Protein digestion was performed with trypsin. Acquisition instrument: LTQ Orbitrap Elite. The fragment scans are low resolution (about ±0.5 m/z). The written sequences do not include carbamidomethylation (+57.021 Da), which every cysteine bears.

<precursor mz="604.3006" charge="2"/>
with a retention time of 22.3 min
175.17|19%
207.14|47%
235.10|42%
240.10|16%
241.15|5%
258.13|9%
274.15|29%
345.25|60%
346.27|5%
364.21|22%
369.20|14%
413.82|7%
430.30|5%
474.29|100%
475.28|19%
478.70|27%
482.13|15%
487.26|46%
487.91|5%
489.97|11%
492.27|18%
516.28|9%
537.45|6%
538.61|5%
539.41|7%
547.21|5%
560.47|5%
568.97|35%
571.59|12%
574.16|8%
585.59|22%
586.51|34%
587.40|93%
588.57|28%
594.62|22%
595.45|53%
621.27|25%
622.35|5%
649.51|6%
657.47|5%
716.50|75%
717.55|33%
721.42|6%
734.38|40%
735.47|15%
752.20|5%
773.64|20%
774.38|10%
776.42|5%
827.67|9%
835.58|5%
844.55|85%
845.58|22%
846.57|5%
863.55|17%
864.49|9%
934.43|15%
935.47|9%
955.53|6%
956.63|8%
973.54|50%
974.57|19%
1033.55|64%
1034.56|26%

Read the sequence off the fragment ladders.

The precursor sits at m/z 604.3006 with charge 2+, so the neutral mass is 1206.587 Da.

The y ions, taken from the C-terminus, build up from water plus a proton (19.018):
y1 175.17: +156.15 = R
y2 274.15: +98.98 = V
y3 345.25: +71.10 = A
y4 474.29: +129.04 = E
y5 587.40: +113.11 = L/I
y6 716.50: +129.10 = E
y7 844.55: +128.05 = K/Q
y8 973.54: +128.99 = E
From the last y ion to the intact peptide (MH+): 234.05 = a mass that would fit A + Y, or F + S, or H + P, or M(+15.99) + S

For the b series, read from the N-terminus and start from a proton (1.007):
b2 235.10: +234.09 = a mass that would fit A + Y, or F + S, or H + P, or M(+15.99) + S
b3 364.21: +129.11 = E
b4 492.27: +128.06 = K/Q
b5 621.27: +129.00 = E
b6 734.38: +113.11 = L/I
b7 863.55: +129.17 = E
b8 934.43: +70.88 = A
b9 1033.55: +99.12 = V
MH+ minus water minus the last b ion: 156.03 = R

That gives [gap 234.09]E(K/Q)ELEAVR; these steps do not settle the rest. Each L may be isoleucine.

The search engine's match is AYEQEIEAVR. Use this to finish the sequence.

AY weighs 234.100, for the gap of 234.09.
The peptide's calculated mass is 1206.588 Da.

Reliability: 99%
Fragment annotation:
175.17,y1
207.14,a2
235.10,b2
274.15,y2
345.25,y3
364.21,b3
413.82,y7-H2O++
474.29,y4
487.26,y8++
492.27,b4
568.97,y9++
587.40,y5
588.57,y5 M+1
595.45,precursor-H2O++
621.27,b5
622.35,b5 M+1
716.50,y6
717.55,y6 M+1
734.38,b6
735.47,b6 M+1
844.55,y7
845.58,y7 M+1
863.55,b7
864.49,b7 M+1
934.43,b8
935.47,b8 M+1
955.53,y8-H2O
973.54,y8
974.57,y8 M+1
1033.55,b9
1034.56,b9 M+1